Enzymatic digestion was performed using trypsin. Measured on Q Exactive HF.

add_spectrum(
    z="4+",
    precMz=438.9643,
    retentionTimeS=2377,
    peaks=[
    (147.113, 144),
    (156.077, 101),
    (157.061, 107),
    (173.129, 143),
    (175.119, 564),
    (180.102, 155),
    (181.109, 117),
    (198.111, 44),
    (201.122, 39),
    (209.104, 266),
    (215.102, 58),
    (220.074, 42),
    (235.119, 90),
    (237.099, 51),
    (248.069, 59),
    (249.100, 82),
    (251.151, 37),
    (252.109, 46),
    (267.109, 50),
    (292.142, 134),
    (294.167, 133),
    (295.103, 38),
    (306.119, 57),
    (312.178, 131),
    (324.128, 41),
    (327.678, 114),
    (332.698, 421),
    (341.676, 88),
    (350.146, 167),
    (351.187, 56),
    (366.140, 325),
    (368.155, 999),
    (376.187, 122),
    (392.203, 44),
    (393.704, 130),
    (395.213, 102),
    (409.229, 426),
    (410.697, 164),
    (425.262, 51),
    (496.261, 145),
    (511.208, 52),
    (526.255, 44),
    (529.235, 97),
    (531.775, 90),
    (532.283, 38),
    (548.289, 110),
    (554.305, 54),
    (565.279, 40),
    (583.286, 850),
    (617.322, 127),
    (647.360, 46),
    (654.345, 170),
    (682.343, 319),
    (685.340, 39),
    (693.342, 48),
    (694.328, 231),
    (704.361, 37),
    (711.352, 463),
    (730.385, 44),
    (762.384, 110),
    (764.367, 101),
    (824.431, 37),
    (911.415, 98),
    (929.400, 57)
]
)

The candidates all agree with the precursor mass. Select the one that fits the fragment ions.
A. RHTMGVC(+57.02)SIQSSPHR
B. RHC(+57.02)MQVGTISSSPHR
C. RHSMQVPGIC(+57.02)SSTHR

The answer is A.

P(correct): 99%
Identified fragments:
int(SI-CO)	173.129
y1	175.119
b3²⁺	198.111
int(SI)	201.122
int(C(+57.02)S-CO)	220.074
int(PH)	235.119
int(C(+57.02)S)	248.069
b5²⁺	292.142
b2	294.167
y2	312.178
b6²⁺	341.676
y3-NH3	392.203
b3	395.213
y3	409.229
y4	496.261
b4	526.255
y5-H2O	565.279
a6	654.345
b6	682.343
y6-H2O	693.342
y6-NH3	694.328
y6	711.352
y7	824.431
b8	929.400